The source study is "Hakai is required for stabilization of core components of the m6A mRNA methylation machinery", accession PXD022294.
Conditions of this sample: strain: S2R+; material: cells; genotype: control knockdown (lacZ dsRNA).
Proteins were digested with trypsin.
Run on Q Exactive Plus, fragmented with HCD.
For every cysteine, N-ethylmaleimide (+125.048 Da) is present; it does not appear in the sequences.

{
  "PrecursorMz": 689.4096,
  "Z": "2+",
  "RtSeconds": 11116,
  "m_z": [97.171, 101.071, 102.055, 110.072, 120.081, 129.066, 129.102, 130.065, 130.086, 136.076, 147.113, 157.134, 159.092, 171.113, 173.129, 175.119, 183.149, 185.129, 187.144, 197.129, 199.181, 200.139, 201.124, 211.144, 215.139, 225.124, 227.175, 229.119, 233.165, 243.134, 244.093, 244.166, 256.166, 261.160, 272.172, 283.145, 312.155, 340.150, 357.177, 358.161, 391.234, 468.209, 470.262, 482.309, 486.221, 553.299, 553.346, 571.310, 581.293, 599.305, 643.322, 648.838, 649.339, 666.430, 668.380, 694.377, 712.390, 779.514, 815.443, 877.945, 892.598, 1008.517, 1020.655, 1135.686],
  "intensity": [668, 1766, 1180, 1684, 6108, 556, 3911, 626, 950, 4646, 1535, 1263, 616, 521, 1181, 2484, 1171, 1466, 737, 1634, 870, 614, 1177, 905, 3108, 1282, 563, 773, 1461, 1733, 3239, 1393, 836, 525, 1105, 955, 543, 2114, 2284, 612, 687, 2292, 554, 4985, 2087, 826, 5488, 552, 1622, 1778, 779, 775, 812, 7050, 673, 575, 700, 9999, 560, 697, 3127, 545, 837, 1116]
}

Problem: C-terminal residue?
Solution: Residue: arginine (R).

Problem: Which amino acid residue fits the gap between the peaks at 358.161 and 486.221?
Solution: The separation is 128.060, consistent with glutamine (Q) at residue mass 128.059.

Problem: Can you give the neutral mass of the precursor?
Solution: Multiplying (m/z − 1.00728) by 2 gives a neutral mass of 1376.805 Da.

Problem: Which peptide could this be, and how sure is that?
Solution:
- ELDQIILAPLPR (high)

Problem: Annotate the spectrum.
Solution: 101.071: imm Q | 102.055: a1 | 157.134: int(LA-CO) | 175.119: y1 | 183.149: int(PL-CO) | 185.129: int(LA) | 199.181: int(II-CO) | 201.124: int(LD-CO) | 211.144: int(PL) | 215.139: a2 | 225.124: b2-H2O | 227.175: int(II) | 229.119: int(LD) | 243.134: b2 | 244.093: int(DQ) | 272.172: y2 | 340.150: b3-H2O | 357.177: int(LDQ) | 358.161: b3 | 468.209: b4-H2O | 470.262: int(LDQI) | 482.309: y4 | 486.221: b4 | 553.346: y5 | 571.310: a5 | 581.293: b5-H2O | 599.305: b5 | 666.430: y6 | 694.377: b6-H2O | 712.390: b6 | 779.514: y7 | 892.598: y8 | 1020.655: y9 | 1135.686: y10

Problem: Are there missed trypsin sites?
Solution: No, none.

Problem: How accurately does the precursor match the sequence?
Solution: We calculate m/z 689.4087, so the error is +1.4 ppm.

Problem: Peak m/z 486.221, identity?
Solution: m/z 486.221 is b4: the first 4 residues (ELDQ), charge 1+.